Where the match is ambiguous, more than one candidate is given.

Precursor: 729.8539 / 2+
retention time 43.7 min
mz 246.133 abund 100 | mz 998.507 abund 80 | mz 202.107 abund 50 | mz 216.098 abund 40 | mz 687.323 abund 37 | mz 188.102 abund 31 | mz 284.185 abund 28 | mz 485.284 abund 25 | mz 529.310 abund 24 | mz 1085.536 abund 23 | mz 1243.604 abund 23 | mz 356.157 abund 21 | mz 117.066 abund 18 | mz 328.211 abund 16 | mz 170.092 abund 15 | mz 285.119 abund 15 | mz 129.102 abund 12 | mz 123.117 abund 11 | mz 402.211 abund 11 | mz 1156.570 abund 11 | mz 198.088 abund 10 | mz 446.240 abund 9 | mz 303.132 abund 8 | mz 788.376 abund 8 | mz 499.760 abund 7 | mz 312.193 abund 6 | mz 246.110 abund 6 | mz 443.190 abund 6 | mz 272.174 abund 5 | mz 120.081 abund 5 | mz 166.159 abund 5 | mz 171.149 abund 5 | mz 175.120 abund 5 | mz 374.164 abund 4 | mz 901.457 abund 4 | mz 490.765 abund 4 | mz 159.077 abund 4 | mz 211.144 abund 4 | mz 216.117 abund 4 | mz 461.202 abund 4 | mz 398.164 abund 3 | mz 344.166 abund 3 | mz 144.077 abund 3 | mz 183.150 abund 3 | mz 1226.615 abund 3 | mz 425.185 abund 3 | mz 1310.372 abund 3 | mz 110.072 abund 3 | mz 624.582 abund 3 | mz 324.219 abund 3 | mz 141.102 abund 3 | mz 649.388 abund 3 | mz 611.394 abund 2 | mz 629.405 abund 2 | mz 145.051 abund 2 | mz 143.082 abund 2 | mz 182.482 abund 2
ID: (cam)-SASASPLTPC(cam)SAPR
Estimated confidence: tentative, 60%
Identified fragments: 998.507: y9, 216.098: b2, 687.323: y6, 188.102: a2, 1085.536: y10, 1243.604: y12, 356.157: b4-H2O, 117.066: a1, 285.119: b3-H2O, 1156.570: y11, 198.088: b2-H2O, 303.132: b3, 788.376: y7, 499.760: y9^2, 312.193: internal-PLT, 246.110: internal-SAS, 443.190: b5-H2O, 272.174: y2, 175.120: y1, 374.164: b4, 901.457: y8, 159.077: internal-AS, 211.144: internal-PL, 461.202: b5, 183.150: internal-PL-CO

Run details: The origin of the sample is Mus musculus. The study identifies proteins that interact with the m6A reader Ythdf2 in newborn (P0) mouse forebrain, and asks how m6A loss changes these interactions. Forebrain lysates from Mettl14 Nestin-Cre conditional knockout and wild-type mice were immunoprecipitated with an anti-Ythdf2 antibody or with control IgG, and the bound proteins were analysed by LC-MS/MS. Proteins were proteolysed with trypsin. Instrument and fragmentation method: Q Exactive Plus, HCD.